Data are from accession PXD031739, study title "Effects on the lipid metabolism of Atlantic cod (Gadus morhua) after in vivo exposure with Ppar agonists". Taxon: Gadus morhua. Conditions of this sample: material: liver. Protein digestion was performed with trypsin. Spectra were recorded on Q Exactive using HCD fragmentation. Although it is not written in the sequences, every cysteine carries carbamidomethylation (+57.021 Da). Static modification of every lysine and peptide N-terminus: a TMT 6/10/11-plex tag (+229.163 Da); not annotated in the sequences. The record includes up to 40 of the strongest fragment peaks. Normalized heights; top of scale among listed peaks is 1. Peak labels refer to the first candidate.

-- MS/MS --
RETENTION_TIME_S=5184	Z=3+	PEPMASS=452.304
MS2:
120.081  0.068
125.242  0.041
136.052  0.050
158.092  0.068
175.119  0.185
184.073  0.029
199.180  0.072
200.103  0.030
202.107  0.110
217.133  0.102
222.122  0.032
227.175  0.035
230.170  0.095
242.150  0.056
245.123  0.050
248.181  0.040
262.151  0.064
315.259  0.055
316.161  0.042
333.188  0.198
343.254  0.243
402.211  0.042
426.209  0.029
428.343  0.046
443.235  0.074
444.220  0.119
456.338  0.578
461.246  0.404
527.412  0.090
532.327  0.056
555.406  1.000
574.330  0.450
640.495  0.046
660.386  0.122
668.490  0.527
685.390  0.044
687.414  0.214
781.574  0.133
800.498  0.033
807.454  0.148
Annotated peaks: 175.119 y1 +R, 262.151 y2 +S, 333.188 y3 +A, 461.246 y4 +Q, 574.330 y5 +L, 687.414 y6 +L, 800.498 y7 +I, 343.254 b1 +L, 456.338 b2 +L, 555.406 b3 +V, 668.490 b4 +I, 781.574 b5 +L, 158.092 y1-NH3, 245.123 y2-NH3, 316.161 y3-NH3, 443.235 y4-H2O, 444.220 y4-NH3, 222.122 y4-H2O 2+, 315.259 a1, 428.343 a2, 527.412 a3, 640.495 a4, 199.180 internal IL-CO, 200.103 internal QA, 227.175 internal IL, 242.150 internal LQ, 230.170 whole tag
Putative IDs: {"LLVILLQASR": "almost certain"}
PTMs: only the fixed ones
Chemical formula: C60[13C]4H116N15[15N]O15
Calculated mass: 1353.8911 Da
Backbone bonds with an ion: 9 of 9
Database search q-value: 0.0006
Protein's organism: Gadus morhua